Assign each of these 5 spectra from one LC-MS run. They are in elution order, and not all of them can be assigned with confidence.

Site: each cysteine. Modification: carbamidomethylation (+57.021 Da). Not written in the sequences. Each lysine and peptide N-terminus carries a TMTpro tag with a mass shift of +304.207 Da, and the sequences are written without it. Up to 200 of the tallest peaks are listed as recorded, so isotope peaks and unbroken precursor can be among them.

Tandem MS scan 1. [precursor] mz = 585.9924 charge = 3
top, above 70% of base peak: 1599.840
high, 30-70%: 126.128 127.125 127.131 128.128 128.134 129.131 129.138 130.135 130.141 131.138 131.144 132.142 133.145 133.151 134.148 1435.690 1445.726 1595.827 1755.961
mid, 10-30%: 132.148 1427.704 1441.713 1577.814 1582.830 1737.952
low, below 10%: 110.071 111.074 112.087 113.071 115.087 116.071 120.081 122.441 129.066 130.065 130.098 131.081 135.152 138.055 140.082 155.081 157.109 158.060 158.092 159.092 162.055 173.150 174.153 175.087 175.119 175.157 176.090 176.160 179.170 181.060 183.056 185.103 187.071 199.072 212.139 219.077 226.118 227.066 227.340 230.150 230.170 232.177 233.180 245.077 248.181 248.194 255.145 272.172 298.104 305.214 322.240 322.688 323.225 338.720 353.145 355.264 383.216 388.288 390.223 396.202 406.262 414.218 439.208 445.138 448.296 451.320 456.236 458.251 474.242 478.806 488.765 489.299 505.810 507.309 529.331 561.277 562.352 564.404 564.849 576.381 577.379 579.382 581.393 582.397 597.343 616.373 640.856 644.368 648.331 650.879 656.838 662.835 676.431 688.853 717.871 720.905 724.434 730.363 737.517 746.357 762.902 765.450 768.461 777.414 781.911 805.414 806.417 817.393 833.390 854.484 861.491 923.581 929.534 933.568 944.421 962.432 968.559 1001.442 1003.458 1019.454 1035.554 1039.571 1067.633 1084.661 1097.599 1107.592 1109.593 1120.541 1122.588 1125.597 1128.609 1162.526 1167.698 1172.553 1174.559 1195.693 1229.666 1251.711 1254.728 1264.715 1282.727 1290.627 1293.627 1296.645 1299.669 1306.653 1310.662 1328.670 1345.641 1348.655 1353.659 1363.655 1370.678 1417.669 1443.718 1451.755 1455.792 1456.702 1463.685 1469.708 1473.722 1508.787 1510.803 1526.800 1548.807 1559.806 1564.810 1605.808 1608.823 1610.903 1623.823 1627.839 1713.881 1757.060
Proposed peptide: KGESGQSW[Oxidation]PR (0.40); else none of these (0.60)
Assigned peaks: {"112.087": "immonium R-NH3", "126.128": "reporter", "127.125": "reporter", "127.131": "reporter", "128.128": "reporter", "128.134": "reporter", "129.131": "reporter", "129.138": "reporter", "130.135": "reporter", "130.141": "reporter", "131.138": "reporter", "131.144": "reporter", "132.142": "reporter", "132.148": "reporter", "133.145": "reporter", "133.151": "reporter", "134.148": "reporter", "135.152": "reporter", "157.109": "y1-H2O", "158.092": "y1-NH3", "159.092": "immonium W", "175.119": "y1", "255.145": "y2-NH3", "272.172": "y2", "305.214": "tag ion", "456.236": "y3-H2O", "474.242": "y3", "505.810": "b4 2+", "561.277": "y4", "737.517": "b1", "746.357": "y6", "833.390": "y7", "923.581": "b3", "944.421": "y8-H2O", "962.432": "y8", "1001.442": "y9-H2O", "1019.454": "y9", "1067.633": "b5", "1167.698": "a6", "1195.693": "b6", "1254.728": "a7", "1264.715": "b7-H2O", "1282.727": "b7", "1755.961": "precursor"}

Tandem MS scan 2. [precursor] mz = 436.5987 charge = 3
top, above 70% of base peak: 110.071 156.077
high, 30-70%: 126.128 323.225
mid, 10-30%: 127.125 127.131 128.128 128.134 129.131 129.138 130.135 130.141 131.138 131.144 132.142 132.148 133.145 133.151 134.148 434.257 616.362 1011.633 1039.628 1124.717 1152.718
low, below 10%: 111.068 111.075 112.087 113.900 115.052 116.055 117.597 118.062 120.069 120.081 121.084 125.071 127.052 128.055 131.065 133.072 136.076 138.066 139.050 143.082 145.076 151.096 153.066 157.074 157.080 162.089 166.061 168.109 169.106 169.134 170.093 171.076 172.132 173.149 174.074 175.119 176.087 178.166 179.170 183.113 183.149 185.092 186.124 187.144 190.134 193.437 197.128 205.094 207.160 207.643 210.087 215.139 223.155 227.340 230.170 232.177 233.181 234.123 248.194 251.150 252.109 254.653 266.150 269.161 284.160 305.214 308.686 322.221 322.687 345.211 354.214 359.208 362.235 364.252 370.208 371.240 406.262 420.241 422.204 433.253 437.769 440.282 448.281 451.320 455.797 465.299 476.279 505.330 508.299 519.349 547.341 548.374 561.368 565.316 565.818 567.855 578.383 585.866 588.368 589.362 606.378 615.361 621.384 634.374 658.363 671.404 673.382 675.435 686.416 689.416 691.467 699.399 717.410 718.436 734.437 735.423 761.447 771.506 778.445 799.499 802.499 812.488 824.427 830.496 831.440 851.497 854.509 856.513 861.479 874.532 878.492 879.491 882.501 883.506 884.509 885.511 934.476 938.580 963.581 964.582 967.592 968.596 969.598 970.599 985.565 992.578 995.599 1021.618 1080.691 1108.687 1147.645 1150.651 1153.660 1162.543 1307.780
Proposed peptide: GNLPLHPVR as its M+1 isotope (0.45); else none of these (0.55)
Assigned peaks: {"110.071": "immonium H", "111.075": "immonium H M+1", "112.087": "immonium R-NH3", "126.128": "reporter", "127.125": "reporter", "127.131": "reporter", "128.128": "reporter", "128.134": "reporter", "129.131": "reporter", "129.138": "reporter", "130.135": "reporter", "130.141": "reporter", "131.138": "reporter", "131.144": "reporter", "132.142": "reporter", "132.148": "reporter", "133.145": "reporter", "133.151": "reporter", "134.148": "reporter", "175.119": "y1", "186.124": "y3 2+", "254.653": "y4 2+", "305.214": "tag ion", "354.214": "y3-NH3", "362.235": "b1", "371.240": "y3", "448.281": "a2", "476.279": "b2", "508.299": "y4", "561.368": "a3", "589.362": "b3", "621.384": "y5", "686.416": "b4", "718.436": "y6", "771.506": "a5", "799.499": "b5"}

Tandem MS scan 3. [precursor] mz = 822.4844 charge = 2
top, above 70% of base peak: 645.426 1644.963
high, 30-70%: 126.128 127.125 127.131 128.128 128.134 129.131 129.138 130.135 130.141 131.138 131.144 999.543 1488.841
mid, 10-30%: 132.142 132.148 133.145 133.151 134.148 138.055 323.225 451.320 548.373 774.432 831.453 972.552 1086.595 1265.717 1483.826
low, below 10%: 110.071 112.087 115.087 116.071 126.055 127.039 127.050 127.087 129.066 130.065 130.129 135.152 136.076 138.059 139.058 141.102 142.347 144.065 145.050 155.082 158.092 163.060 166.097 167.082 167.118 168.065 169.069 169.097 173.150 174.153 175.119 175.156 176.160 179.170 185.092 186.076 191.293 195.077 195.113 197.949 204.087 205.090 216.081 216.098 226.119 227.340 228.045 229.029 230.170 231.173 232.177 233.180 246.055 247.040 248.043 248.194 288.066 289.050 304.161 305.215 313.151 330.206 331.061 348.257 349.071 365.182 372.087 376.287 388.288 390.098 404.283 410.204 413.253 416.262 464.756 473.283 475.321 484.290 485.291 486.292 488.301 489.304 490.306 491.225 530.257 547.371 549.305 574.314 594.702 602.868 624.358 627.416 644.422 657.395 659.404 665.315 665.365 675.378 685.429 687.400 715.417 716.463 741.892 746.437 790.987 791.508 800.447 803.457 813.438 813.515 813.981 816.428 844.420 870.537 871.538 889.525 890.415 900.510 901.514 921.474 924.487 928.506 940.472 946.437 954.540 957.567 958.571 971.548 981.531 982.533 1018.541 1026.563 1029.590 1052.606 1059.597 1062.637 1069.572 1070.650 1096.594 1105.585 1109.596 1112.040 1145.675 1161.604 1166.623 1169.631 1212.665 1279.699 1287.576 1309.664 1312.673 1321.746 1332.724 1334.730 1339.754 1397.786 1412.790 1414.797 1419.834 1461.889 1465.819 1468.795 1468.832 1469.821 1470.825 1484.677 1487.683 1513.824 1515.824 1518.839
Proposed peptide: Q[Ammonia-loss]ASISGPAPPK (0.70); else none of these (0.30)
Assigned peaks: {"126.128": "reporter", "127.125": "reporter", "127.131": "reporter", "128.128": "reporter", "128.134": "reporter", "129.131": "reporter", "129.138": "reporter", "130.129": "reporter", "130.135": "reporter", "130.141": "reporter", "131.138": "reporter", "131.144": "reporter", "132.142": "reporter", "132.148": "reporter", "133.145": "reporter", "133.151": "reporter", "134.148": "reporter", "135.152": "reporter", "226.119": "int. GPA", "305.215": "tag ion", "313.151": "int. SGPA", "451.320": "y1", "548.373": "y2", "574.314": "b3", "627.416": "y3-H2O", "645.426": "y3", "659.404": "a4", "687.400": "b4", "716.463": "y4", "746.437": "a5", "774.432": "b5", "803.457": "a6", "813.438": "b6-H2O", "813.515": "y5", "831.453": "b6", "870.537": "y6", "871.538": "y6 M+1", "900.510": "a7", "928.506": "b7", "957.567": "y7", "958.571": "y7 M+1", "971.548": "a8", "981.531": "b8-H2O", "999.543": "b8", "1070.650": "y8", "1096.594": "b9"}

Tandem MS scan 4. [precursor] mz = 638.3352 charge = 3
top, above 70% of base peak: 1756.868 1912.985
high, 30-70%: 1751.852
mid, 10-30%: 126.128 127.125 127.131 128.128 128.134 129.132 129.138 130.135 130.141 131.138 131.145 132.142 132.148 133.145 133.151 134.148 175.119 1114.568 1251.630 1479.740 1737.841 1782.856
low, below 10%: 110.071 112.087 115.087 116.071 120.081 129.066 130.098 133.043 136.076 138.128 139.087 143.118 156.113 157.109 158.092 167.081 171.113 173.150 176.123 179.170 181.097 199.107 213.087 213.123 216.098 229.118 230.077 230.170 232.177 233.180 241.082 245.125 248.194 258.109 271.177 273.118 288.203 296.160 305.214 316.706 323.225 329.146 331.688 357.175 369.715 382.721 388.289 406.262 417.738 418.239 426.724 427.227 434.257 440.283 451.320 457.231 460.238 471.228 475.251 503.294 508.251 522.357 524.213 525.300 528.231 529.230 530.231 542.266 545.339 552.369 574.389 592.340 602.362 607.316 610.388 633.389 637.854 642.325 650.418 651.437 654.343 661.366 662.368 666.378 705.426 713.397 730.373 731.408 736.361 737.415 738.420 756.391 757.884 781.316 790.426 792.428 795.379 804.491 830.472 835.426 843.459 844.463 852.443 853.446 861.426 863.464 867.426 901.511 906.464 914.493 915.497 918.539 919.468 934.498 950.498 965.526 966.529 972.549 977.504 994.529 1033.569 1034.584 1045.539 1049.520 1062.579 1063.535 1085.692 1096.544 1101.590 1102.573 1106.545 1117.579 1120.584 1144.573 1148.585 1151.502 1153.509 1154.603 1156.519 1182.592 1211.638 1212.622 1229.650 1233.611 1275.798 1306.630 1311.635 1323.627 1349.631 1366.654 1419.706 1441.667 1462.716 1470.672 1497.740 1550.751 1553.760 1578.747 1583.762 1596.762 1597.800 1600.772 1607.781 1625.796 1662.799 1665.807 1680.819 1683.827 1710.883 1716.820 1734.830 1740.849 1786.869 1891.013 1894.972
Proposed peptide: EIDQEAAVEVSQLR and a sodium ion in place of a proton (+21.982 Da), position not fixed by the fragments (0.90)
Assigned peaks: {"112.087": "immonium R-NH3", "126.128": "reporter", "127.125": "reporter", "127.131": "reporter", "128.128": "reporter", "128.134": "reporter", "129.132": "reporter", "129.138": "reporter", "130.135": "reporter", "130.141": "reporter", "131.138": "reporter", "131.145": "reporter", "132.142": "reporter", "132.148": "reporter", "133.145": "reporter", "133.151": "reporter", "134.148": "reporter", "157.109": "y1-H2O", "158.092": "y1-NH3", "175.119": "y1", "176.123": "y1 M+1", "271.177": "y2-NH3", "288.203": "y2", "305.214": "tag ion", "406.262": "a1", "434.257": "b1", "503.294": "y4", "602.362": "y5", "662.368": "b3", "713.397": "y6-H2O", "731.408": "y6", "790.426": "b4", "830.472": "y7", "901.511": "y8", "972.549": "y9", "1106.545": "y10-NH3", "1154.603": "a8", "1182.592": "b8", "1233.611": "y11-H2O", "1251.630": "y11", "1311.635": "b9", "1349.631": "y12-NH3", "1366.654": "y12", "1462.716": "y13-NH3", "1479.740": "y13", "1497.740": "b11", "1597.800": "a12", "1607.781": "b12-H2O", "1625.796": "b12", "1912.985": "precursor"}

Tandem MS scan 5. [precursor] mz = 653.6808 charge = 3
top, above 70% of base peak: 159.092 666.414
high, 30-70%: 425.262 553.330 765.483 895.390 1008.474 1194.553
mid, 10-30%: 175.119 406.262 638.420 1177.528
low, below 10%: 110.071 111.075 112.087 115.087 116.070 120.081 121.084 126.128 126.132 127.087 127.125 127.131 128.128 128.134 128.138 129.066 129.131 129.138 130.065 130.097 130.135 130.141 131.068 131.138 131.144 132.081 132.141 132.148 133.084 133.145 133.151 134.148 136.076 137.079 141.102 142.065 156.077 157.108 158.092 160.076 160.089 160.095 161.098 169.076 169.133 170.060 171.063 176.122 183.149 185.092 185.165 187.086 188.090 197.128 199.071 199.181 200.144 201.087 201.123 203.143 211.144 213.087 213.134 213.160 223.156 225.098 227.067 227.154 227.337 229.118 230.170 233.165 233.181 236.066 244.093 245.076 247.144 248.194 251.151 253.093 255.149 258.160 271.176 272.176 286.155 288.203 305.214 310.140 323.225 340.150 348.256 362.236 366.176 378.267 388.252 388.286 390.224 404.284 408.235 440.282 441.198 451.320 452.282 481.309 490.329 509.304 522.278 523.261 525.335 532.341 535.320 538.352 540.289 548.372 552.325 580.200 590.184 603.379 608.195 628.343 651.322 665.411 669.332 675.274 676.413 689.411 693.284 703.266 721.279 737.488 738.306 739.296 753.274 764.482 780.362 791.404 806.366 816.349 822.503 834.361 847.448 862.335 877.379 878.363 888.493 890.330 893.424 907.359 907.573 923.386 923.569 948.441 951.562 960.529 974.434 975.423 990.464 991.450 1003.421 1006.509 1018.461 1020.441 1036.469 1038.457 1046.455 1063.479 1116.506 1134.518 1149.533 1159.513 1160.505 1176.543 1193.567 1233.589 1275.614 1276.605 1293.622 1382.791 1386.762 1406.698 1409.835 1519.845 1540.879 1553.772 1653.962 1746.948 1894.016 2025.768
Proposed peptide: TFLVWIN[Ammonia-loss]EEDHLR (0.75); else none of these (0.25)
Assigned peaks: {"110.071": "immonium H", "111.075": "immonium H M+1", "112.087": "immonium R-NH3", "120.081": "immonium F", "121.084": "immonium F M+1", "126.128": "reporter", "126.132": "reporter", "127.125": "reporter", "127.131": "reporter", "128.128": "reporter", "128.134": "reporter", "128.138": "reporter", "129.131": "reporter", "129.138": "reporter", "130.135": "reporter", "130.141": "reporter", "131.138": "reporter", "131.144": "reporter", "132.141": "reporter", "132.148": "reporter", "133.145": "reporter", "133.151": "reporter", "134.148": "reporter", "157.108": "y1-H2O", "158.092": "y1-NH3", "159.092": "immonium W", "160.095": "immonium W M+1", "161.098": "immonium W M+2", "175.119": "y1", "176.122": "y1 M+1", "185.165": "int. LV-CO", "199.071": "int. N[Ammonia-loss]E-CO", "213.134": "y3 2+", "213.160": "int. LV", "223.156": "int. HL-CO", "225.098": "int. DH-CO", "227.067": "int. N[Ammonia-loss]E", "245.076": "int. ED", "251.151": "int. HL", "253.093": "int. DH", "258.160": "int. VW-CO", "271.176": "y2-NH3", "286.155": "int. VW", "288.203": "y2", "305.214": "tag ion", "340.150": "int. IN[Ammonia-loss]E", "366.176": "int. DHL", "378.267": "a1", "406.262": "b1", "408.235": "y3-NH3", "425.262": "y3", "522.278": "y4-H2O", "523.261": "y4-NH3", "525.335": "a2", "535.320": "b2-H2O", "540.289": "y4", "553.330": "b2", "638.420": "a3", "651.322": "y5-H2O", "666.414": "b3", "669.332": "y5", "737.488": "a4", "765.483": "b4", "780.362": "y6-H2O", "877.379": "y7-H2O", "878.363": "y7-NH3", "895.390": "y7", "923.569": "a5", "951.562": "b5", "990.464": "y8-H2O", "991.450": "y8-NH3", "1008.474": "y8", "1176.543": "y9-H2O", "1177.528": "y9-NH3", "1194.553": "y9", "1275.614": "y10-H2O", "1276.605": "y10-NH3", "1293.622": "y10", "1406.698": "y11", "1553.772": "y12"}

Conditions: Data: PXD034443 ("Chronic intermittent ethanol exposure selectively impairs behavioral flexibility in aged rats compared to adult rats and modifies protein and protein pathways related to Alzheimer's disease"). Species: Rattus norvegicus. Protein digestion was performed with trypsin. Note that the instrument was Q Exactive HF.